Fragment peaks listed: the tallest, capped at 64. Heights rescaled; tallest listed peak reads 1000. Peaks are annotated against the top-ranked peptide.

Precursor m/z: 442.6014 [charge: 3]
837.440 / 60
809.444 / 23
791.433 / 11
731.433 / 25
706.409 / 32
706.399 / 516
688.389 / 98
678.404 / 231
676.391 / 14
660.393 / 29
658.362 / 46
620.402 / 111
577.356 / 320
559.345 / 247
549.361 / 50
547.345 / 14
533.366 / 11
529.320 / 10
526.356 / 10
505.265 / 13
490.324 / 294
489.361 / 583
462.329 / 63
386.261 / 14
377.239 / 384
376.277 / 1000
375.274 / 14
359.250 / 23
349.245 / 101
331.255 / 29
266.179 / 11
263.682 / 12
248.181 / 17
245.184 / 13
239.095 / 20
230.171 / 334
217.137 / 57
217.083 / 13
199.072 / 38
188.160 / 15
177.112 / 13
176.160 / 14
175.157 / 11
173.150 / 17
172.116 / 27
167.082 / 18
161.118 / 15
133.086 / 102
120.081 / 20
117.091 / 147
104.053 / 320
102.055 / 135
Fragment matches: 376.277 = y1 +K(tmt), 489.361 = y2 +L, 245.184 = y2++, 620.402 = y3 +M, 377.239 = b1 +(tmt)-F, 490.324 = b2 +L, 577.356 = b3 +S, 706.399 = b4 +E, 837.440 = b5 +M, 359.250 = y1-NH3, 731.433 = y4-H2O, 559.345 = b3-H2O, 688.389 = b4-H2O, 349.245 = a1, 462.329 = a2, 549.361 = a3, 678.404 = a4, 809.444 = a5, 199.072 = int SE-H2O, 217.083 = int SE, 102.055 = immonium E, 104.053 = immonium M, 120.081 = immonium F, 230.171 = cleaved tag
Interpretation: (tmt)-FLSEMLK(tmt) - 0.99
Mods: a TMT 6/10/11-plex tag on the N-terminus and a TMT 6/10/11-plex tag on K7; Chemical formula: C56[13C]8H106N10[15N]2O15S; Theoretical neutral mass: 1324.7830 Da; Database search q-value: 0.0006; From protein: Desmoplakin (DSP, P15924); Protein's organism: Homo sapiens; Measured neutral mass: 1324.782 Da; Residues whose order the peaks leave open: none

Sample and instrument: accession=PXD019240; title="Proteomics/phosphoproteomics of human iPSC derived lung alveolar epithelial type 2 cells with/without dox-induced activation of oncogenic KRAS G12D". Taxonomy: Homo sapiens. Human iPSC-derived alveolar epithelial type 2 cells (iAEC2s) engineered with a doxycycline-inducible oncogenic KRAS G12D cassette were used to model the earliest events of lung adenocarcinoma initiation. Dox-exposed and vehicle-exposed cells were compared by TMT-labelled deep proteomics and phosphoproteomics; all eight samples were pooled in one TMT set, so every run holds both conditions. Conditions of this sample: strain: iPSC line with NKX2-1 GFP and SFTPC tdTomato reporters; material: iPSC-derived alveolar epithelial type 2 cells; genotype: doxycycline-inducible KRAS G12D in AAVS1; extract: whole proteome; tmt mix: doxycycline vs vehicle. Cleavage enzyme: trypsin. Tandem mass spectra were obtained on Q Exactive HF-X. Note that fragments of known charge are reported as if singly charged.